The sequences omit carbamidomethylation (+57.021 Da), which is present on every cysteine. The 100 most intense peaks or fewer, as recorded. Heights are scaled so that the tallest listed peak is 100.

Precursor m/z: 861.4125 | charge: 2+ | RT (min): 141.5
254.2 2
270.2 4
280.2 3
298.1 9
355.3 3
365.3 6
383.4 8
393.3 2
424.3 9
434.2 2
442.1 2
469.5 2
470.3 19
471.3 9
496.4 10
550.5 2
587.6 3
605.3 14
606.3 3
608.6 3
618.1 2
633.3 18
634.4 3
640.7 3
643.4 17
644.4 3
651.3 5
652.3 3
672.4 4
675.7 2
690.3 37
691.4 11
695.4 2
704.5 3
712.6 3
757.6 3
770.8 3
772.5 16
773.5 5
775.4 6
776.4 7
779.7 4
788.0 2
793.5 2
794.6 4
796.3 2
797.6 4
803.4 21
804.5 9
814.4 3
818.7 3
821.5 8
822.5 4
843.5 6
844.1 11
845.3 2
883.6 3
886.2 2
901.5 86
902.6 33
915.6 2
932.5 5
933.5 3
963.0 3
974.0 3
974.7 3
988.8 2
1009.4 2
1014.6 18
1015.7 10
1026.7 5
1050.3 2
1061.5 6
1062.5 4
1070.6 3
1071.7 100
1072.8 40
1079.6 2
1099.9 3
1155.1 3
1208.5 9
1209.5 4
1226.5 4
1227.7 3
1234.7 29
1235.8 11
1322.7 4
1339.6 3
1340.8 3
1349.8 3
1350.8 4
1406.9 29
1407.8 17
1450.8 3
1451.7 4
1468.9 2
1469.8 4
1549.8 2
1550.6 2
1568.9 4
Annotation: y2 254.2, b2-H2O 298.1, b3-H2O 355.3, y3-H2O 365.3, y3 383.4, b4-H2O 470.3, y4 496.4, b5-H2O 633.3, b5-H2O 13C 634.4, y5 643.4, y5 13C 644.4, b5 651.3, b6-H2O 690.3, b6-H2O 13C 691.4, y6 772.5, y6 13C 773.5, b7-H2O 803.4, b7-H2O 13C 804.5, b7 821.5, b7 13C 822.5, y7-H2O 883.6, y7 901.5, y7 13C 902.6, b8-H2O 932.5, b8-H2O 13C 933.5, y8 1014.6, y8 13C 1015.7, b9-H2O 1061.5, b9-H2O 13C 1062.5, y9 1071.7, y9 13C 1072.8, b9 1079.6, b10-H2O 1208.5, b10-H2O 13C 1209.5, b10 1226.5, y10 1234.7, y10 13C 1235.8, b11 1339.6, y11 1349.8, y12 1406.9, y12 13C 1407.8, b12-H2O 1450.8, b12 1468.9, b13-H2O 1549.8, b13-H2O 13C 1550.6
Best hit: EWGDYGIEEFLEVK(+8), near certain, 99%
Mods: a heavy SILAC label on K14; Formula: C74[13C]6H112N14[15N]2O26; Calculated mass: 1720.8076 Da; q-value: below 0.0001; From protein: Putative aldehyde dehydrogenase (SAV2122, Q99SD6); Residues: 455-468; Species: Staphylococcus aureus; Precursor neutral mass: 1720.810 Da

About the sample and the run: The biological material was derived from Staphylococcus aureus subsp. aureus str. Newman. Enzyme: trypsin. Spectra were acquired by CID fragmentation. The fragment scans are low resolution (about ±0.5 m/z).